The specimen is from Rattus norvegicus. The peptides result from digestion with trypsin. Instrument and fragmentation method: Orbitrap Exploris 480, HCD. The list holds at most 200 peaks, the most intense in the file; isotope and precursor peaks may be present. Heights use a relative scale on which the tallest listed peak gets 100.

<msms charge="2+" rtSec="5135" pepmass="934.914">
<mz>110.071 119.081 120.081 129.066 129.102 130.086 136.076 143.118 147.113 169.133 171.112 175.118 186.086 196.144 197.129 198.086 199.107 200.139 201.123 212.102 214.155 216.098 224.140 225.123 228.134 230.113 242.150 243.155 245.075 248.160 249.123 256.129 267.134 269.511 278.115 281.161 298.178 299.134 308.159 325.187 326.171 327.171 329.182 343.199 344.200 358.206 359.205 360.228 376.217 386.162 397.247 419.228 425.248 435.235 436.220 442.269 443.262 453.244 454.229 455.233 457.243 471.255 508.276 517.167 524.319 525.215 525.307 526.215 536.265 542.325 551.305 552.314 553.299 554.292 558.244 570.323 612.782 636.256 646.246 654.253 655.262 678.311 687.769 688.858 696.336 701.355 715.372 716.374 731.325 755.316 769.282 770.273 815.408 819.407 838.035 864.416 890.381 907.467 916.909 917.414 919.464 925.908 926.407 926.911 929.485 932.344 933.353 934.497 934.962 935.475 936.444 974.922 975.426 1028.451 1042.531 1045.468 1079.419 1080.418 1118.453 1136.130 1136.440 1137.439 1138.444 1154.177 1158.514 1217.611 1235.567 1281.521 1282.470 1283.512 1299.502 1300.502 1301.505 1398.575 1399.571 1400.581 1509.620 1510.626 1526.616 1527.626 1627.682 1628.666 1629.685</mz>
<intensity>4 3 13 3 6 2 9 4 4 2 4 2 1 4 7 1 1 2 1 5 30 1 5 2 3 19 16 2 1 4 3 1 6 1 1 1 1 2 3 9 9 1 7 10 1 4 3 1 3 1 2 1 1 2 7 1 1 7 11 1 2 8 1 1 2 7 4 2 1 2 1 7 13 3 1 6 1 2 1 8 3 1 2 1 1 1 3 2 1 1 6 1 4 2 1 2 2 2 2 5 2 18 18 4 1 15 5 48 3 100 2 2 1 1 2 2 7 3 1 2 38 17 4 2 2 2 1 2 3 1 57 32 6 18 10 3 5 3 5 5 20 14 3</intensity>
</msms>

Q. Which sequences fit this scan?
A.
1. QITQVYGFYDEC[Methylthio]QTK (confidence 0.99)

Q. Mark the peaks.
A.
imm. F: 120.081
y1-H2O: 129.102
y1-NH3: 130.086
imm. Y: 136.076
y1: 147.113
internal QV-CO: 200.139
internal TQ-H2O: 212.102
a2: 214.155
b2-H2O: 224.140
b2-NH3: 225.123
internal QV: 228.134
internal TQ: 230.113
b2: 242.150
b2 M+1: 243.155
internal DE: 245.075
y2: 248.160
b3-H2O: 325.187
b3-NH3: 326.171
internal TQV: 329.182
b3: 343.199
b3 M+1: 344.200
y3-H2O: 358.206
y3: 376.217
internal ITQV: 442.269
a4: 443.262
b4-H2O: 453.244
b4-NH3: 454.229
b4-NH3 M+1: 455.233
b4: 471.255
y4: 525.215
y4 M+1: 526.215
a5: 542.325
b5-H2O: 552.314
b5-NH3: 553.299
b5: 570.323
y5-H2O: 636.256
y5: 654.253
y5 M+1: 655.262
b6-H2O: 715.372
b6-H2O M+1: 716.374
y12-NH3++: 755.316
y6: 769.282
b8-H2O: 919.464
prec-H2O++: 925.908
prec-H2O++ M+1: 926.407
prec-H2O++ M+2: 926.911
y7: 932.344
y7 M+1: 933.353
y8: 1079.419
y8 M+1: 1080.418
y9: 1136.440
y9 M+1: 1137.439
y9 M+2: 1138.444
y10-NH3: 1282.470
y10: 1299.502
y10 M+1: 1300.502
y10 M+2: 1301.505
y11: 1398.575
y11 M+1: 1399.571
y11 M+2: 1400.581
y12-NH3: 1509.620
y12-NH3 M+1: 1510.626
y12: 1526.616
y12 M+1: 1527.626
y13: 1627.682

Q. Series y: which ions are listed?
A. y1, y2, y3, y4, y5, y6, y7, y8, y9, y10, y11, y12 and y13.